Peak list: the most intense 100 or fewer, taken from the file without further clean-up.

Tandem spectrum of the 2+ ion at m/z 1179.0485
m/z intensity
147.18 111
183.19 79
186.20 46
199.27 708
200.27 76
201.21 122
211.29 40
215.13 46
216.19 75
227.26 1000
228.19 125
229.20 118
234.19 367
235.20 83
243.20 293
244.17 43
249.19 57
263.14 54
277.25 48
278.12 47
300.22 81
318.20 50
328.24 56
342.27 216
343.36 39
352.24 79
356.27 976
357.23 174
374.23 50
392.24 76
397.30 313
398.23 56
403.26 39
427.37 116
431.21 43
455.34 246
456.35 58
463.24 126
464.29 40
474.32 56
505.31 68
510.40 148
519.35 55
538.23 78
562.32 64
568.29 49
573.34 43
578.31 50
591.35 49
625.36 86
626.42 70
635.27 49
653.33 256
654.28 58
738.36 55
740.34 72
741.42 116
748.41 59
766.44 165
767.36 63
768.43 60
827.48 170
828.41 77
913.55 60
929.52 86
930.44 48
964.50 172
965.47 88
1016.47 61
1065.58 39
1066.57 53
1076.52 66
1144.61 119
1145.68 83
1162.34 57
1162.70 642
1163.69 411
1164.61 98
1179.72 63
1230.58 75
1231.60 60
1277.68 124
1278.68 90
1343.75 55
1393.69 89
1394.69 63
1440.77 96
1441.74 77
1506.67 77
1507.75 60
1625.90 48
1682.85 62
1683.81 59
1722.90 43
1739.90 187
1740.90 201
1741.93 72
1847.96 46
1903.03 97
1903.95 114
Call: ILEVYGGGQYDPTHSDDIYSK
Posterior probability: 99%
Runners-up: none found
PTMs: none
Formula: C105H153N25O37
Error: -1.5 ppm
Cleavages seen: 18 of 20
Fragment annotation: 147.18 y1, 234.19 y2, 397.30 y3, 510.40 y4, 625.36 y5, 740.34 y6, 827.48 y7, 964.50 y8, 1065.58 y9, 1162.70 y10, 1277.68 y11, 1440.77 y12, 1625.90 y14, 1682.85 y15, 1739.90 y16, 1903.03 y17, 227.26 b2, 356.27 b3, 455.34 b4, 1393.69 b13, 1847.96 b17, 216.19 y2-H2O, 1144.61 y10-H2O, 1722.90 y16-NH3, 199.27 a2, 328.24 a3, 427.37 a4, 357.23 b3 M+1, 398.23 y3 M+1, 456.35 b4 M+1, 828.41 y7 M+1, 965.47 y8 M+1, 1145.68 y10-H2O M+1, 1163.69 y10 M+1, 1278.68 y11 M+1, 1394.69 b13 M+1, 1441.74 y12 M+1, 1683.81 y15 M+1, 1740.90 y16 M+1, 1903.95 y17 M+1

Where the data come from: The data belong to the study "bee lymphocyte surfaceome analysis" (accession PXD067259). The sample comes from Apis mellifera. The sample: material: hemocytes; extract: cell-surface tryptic shaving peptides. Protease used: trypsin. Acquisition details: instrument Orbitrap Exploris 240, fragmentation HCD. Fragment masses are of low resolution, good to about 0.5 m/z.